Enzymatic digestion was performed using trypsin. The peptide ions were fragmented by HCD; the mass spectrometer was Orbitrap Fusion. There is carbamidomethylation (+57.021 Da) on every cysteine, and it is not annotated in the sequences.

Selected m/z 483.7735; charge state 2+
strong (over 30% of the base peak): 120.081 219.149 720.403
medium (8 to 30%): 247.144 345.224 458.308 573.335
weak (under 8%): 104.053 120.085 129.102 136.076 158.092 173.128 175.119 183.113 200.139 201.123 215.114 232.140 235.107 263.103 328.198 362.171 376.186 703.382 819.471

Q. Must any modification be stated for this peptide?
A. No modifications to list.

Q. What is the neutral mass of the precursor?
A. 965.532 Da [(m/z − 1.00728) × 2].

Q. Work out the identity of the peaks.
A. 120.08 F immonium, 158.09 y1-NH3, 175.12 y1, 215.11 y2-NH3, 219.15 a2, 232.14 y2, 235.11 int(FD-CO), 247.14 b2, 263.10 int(FD), 328.20 y3-NH3, 345.22 y3, 362.17 int(VFD), 376.19 int(FDL), 458.31 y4, 573.34 y5, 703.38 y6-NH3, 720.40 y6, 819.47 y7

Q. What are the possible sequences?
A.
- FVFDLLGR (confidence 0.99)